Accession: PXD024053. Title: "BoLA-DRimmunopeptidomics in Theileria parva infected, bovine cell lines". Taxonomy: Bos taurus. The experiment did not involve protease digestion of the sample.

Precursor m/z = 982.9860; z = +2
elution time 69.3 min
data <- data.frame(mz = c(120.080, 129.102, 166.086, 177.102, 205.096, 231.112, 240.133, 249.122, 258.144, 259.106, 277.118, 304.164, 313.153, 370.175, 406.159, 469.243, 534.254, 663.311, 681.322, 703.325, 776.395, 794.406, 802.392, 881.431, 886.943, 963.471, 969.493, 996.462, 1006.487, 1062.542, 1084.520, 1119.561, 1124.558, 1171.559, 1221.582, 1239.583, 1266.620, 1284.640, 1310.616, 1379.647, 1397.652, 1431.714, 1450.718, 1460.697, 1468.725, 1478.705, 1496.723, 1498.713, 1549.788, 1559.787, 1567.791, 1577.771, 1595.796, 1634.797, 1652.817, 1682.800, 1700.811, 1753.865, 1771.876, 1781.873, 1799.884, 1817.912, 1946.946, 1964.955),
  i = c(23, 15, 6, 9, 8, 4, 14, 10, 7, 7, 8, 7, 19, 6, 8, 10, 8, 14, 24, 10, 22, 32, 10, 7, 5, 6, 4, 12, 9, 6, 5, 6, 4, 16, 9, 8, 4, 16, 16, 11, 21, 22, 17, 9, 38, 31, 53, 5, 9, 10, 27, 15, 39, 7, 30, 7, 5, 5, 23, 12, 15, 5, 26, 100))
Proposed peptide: EFEKFISDKDASVVGFF (prob. 99%)
Formula: C93H133N19O28; Intensity explained: 82%; Cleavages seen: 15 of 16; Protein's organism: Bos taurus; Precursor neutral mass: 1963.957 Da; Stretches of unproven order: E1-F2
Ion assignments: 166.09 [y1] | 313.15 [y2] | 370.18 [y3] | 469.24 [y4] | 969.49 [y9] | 1084.52 [y10] | 1171.56 [y11] | 1284.64 [y12] | 1431.71 [y13] | 277.12 [b2] | 406.16 [b3] | 534.25 [b4] | 681.32 [b5] | 794.41 [b6] | 881.43 [b7] | 996.46 [b8] | 1124.56 [b9] | 1239.58 [b10] | 1310.62 [b11] | 1397.65 [b12] | 1496.72 [b13] | 1595.80 [b14] | 1652.82 [b15] | 1799.88 [b16] | 1817.91 [y16-H2O] | 259.11 [b2-H2O] | 663.31 [b5-H2O] | 776.40 [b6-H2O] | 1221.58 [b10-H2O] | 1379.65 [b12-H2O] | 1478.71 [b13-H2O] | 1577.77 [b14-H2O] | 1634.80 [b15-H2O] | 1781.87 [b16-H2O] | 249.12 [a2] | 1468.73 [a13] | 1567.79 [a14] | 1771.88 [a16] | 1964.96 [precursor] | 177.10 [internal GF-CO] | 205.10 [internal GF] | 240.13 [internal EK-H2O] | 258.14 [internal EK] | 304.16 [internal VGF] | 120.08 [imm(F)]